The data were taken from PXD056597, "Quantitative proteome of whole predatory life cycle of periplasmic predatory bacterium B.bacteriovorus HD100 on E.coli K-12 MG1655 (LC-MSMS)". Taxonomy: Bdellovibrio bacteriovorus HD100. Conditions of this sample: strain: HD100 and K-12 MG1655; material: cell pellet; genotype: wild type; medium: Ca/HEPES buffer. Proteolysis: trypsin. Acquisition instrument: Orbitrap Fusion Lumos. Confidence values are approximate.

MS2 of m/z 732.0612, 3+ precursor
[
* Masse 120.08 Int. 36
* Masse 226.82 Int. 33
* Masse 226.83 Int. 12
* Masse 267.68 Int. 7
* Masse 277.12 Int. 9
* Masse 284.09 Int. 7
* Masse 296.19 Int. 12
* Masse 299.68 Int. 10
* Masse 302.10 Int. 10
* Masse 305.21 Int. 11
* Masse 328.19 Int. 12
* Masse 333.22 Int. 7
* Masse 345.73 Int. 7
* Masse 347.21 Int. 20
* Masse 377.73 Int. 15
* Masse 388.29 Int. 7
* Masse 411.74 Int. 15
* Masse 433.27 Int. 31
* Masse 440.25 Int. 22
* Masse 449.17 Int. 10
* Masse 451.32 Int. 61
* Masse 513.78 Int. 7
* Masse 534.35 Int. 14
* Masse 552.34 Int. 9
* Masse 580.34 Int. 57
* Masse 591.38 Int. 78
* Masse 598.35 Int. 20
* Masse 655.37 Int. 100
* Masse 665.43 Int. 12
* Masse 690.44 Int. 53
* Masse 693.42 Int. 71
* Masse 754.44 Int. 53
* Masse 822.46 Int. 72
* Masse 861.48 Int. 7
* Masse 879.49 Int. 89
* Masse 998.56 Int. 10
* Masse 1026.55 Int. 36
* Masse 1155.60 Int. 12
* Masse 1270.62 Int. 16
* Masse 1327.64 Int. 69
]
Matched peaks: y1 = 451.32 | y2 = 598.35 | y2 2+ = 299.68 | y3 = 655.37 | y3 2+ = 328.19 | y4 = 754.44 | y4 2+ = 377.73 | b1 = 433.27 | b2 = 580.34 | b3 = 693.42 | b4 = 822.46 | b5 = 879.49 | b6 = 1026.55 | b7 = 1155.60 | b8 = 1270.62 | b9 = 1327.64 | y2-CH4SO = 534.35 | y2-CH4SO 2+ = 267.68 | y3-CH4SO = 591.38 | y3-CH4SO 2+ = 296.19 | y4-CH4SO = 690.44 | y4-CH4SO 2+ = 345.73 | b5-H2O = 861.48 | a2 = 552.34 | a3 = 665.43 | a6 = 998.56 | internal FE = 277.12 | internal EDG-H2O = 284.09 | internal EDG = 302.10 | internal GFED = 449.17 | imm(F) = 120.08 | cleaved tag = 305.21
Peptide candidates:
1) (+304.21)-QFIEGFEDGIVGM(+15.99)K(+304.21), almost certain, 99%
Formula: C87[13C]14H158N18[15N]4O29S | Precursor mass error: -0.9 ppm | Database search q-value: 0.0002 | Observed mass: 2193.162 Da